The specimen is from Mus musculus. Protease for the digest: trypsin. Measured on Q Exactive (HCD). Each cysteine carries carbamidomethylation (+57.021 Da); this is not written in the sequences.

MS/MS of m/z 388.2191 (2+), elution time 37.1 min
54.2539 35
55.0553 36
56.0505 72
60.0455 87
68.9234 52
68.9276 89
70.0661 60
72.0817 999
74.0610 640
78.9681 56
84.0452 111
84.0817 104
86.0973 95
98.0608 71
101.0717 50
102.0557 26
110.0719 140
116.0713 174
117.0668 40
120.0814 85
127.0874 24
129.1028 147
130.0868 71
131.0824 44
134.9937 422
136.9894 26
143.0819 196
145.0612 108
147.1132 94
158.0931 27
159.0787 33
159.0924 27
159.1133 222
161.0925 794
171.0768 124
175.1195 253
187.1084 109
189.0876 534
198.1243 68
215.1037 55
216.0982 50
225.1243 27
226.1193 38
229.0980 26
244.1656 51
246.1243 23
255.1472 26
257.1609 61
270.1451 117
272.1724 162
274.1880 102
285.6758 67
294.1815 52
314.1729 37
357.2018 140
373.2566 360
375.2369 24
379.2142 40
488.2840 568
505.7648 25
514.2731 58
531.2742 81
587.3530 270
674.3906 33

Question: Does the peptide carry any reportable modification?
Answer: Yes. What should be reported: deamidation on N4.

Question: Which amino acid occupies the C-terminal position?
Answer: Arginine (R)

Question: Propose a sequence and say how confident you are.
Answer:
  TSVN[Deamidated]VVR - secure

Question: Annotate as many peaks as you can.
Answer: 175.1195 -> y1; 274.1880 -> y2; 373.2566 -> y3; 488.2840 -> y4; 587.3530 -> y5; 294.1815 -> y5 2+; 674.3906 -> y6; 189.0876 -> b2; 158.0931 -> y1-NH3; 257.1609 -> y2-NH3; 171.0768 -> b2-H2O; 270.1451 -> b3-H2O; 74.0610 -> a1; 161.0925 -> a2; 379.2142 -> prec-H2O 2+; 159.1133 -> int(SV-CO); 187.1084 -> int(SV); 215.1037 -> int(VN[Deamidated]); 314.1729 -> int(VN[Deamidated]V); 60.0455 -> imm. S; 72.0817 -> imm. V

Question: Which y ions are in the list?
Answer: y1, y2, y3, y4, y5 and y6.